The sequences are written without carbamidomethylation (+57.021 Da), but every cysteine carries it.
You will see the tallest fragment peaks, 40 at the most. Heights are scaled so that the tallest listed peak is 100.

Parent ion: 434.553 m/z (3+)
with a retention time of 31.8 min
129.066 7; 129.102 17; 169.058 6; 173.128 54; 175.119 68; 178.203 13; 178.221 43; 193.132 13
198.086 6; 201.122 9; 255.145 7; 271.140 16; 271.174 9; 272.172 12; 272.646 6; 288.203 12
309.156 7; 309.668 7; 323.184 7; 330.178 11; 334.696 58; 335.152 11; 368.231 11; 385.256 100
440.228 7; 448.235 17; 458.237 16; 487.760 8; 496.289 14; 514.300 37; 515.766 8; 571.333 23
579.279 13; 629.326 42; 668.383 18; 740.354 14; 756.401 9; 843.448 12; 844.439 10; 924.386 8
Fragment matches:
- 175.119: y1
- 288.203: y2
- 385.256: y3
- 193.132: y3++
- 514.300: y4
- 629.326: y5
- 330.178: b2
- 458.237: b3
- 271.174: y2-NH3
- 368.231: y3-NH3
- 496.289: y4-H2O
- 740.354: y6-NH3
- 440.228: b3-H2O
Plausible peptides: {"SK[GG]QSQDEPLR": "99%"}
Mods: a diglycine remnant of ubiquitin on K2 | Elemental formula: C52H88N18O21 | Calculated mass: 1300.6371 Da | Share of listed intensity explained: 46% | Bond coverage: 7 of 9 | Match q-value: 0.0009 | Observed mass: 1300.637 Da | Termini: one end was not made by the enzyme | Residues the ladder does not order: S1-K2, S4-Q5

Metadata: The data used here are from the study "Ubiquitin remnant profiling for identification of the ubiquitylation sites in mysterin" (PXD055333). The sample was obtained from Homo sapiens. The sample: strain: HEK293T; material: cells; genotype: mysterin RING finger mutant (H4014N) overexpression; extract: K-ε-GG ubiquitin remnant peptide enrichment. Proteins were subjected to digestion with trypsin. Fragmentation by HCD; spectra measured on Orbitrap Fusion Lumos.